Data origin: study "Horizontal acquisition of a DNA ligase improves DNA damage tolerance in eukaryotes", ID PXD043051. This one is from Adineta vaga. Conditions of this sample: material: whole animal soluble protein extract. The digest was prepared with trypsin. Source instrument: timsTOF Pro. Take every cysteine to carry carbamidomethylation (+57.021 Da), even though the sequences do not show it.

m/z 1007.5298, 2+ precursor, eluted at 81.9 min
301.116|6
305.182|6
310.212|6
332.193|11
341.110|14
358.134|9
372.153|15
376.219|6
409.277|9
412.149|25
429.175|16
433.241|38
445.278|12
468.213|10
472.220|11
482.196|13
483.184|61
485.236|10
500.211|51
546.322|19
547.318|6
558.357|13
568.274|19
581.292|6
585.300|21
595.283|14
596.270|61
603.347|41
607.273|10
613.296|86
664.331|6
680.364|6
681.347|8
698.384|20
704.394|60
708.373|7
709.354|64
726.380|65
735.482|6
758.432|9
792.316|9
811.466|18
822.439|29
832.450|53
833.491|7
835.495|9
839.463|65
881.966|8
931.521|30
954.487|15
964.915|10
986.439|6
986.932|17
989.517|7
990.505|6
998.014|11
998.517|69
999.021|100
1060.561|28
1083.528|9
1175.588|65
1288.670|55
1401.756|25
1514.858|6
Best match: QNDAALLIDEVQTGLGATGK (prob. 0.99)
Mass error: +3.6 ppm
Intensity explained: 84%
Cleavages seen: 15 of 19
Precursor neutral mass: 2013.045 Da
Ions assigned:
| m/z | ion |
|---|---|
| 305.182 | y3 |
| 376.219 | y4 |
| 433.241 | y5 |
| 546.322 | y6 |
| 603.347 | y7 |
| 704.394 | y8 |
| 832.450 | y9 |
| 931.521 | y10 |
| 1060.561 | y11 |
| 1175.588 | y12 |
| 1288.670 | y13 |
| 1401.756 | y14 |
| 1514.858 | y15 |
| 358.134 | b3 |
| 429.175 | b4 |
| 500.211 | b5 |
| 613.296 | b6 |
| 726.380 | b7 |
| 839.463 | b8 |
| 954.487 | b9 |
| 1083.528 | b10 |
| 341.110 | b3-NH3 |
| 412.149 | b4-NH3 |
| 482.196 | b5-H2O |
| 483.184 | b5-NH3 |
| 595.283 | b6-H2O |
| 596.270 | b6-NH3 |
| 708.373 | b7-H2O |
| 709.354 | b7-NH3 |
| 822.439 | b8-NH3 |
| 585.300 | a6 |
| 698.384 | a7 |
| 811.466 | a8 |
| 998.517 | p-H2O²⁺ |
| 999.021 | p-NH3²⁺ |
| 301.116 | internal NDA |
| 372.153 | internal NDAA |